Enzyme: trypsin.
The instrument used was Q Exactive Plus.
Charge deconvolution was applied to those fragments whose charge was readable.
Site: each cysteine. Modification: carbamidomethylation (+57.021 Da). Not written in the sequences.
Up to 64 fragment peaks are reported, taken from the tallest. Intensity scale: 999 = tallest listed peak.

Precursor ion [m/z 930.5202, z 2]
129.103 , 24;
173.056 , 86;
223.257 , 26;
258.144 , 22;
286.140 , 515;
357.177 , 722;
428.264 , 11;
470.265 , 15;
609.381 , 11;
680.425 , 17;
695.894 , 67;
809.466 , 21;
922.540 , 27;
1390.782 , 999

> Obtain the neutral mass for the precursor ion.
Take the m/z, subtract 1.00728, multiply what remains by 2, and you get 1859.026 Da.

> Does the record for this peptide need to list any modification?
Yes. To be listed: carbamylation on the N-terminus.

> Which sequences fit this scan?
[Carbamyl]-EIAIPSANVIEAHIIAR (good)

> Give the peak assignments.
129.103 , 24 unassigned;
173.056 , 86 b1;
223.257 , 26 unassigned;
258.144 , 22 a2;
286.140 , 515 b2;
357.177 , 722 b3;
428.264 , 11 unassigned;
470.265 , 15 b4;
609.381 , 11 y5;
680.425 , 17 y6;
695.894 , 67 y13 2+;
809.466 , 21 y7;
922.540 , 27 y8;
1390.782 , 999 y13

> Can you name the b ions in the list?
b1, b2, b3 and b4.

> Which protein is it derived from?
Zinc-ribbon domain-containing protein (NVIE_018880, A0A060HRI8), residues 201 to 217.

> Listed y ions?
y5, y6, y7, y8 and y13.

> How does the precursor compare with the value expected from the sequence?
The expected m/z is 930.5205, making the error -0.3 ppm.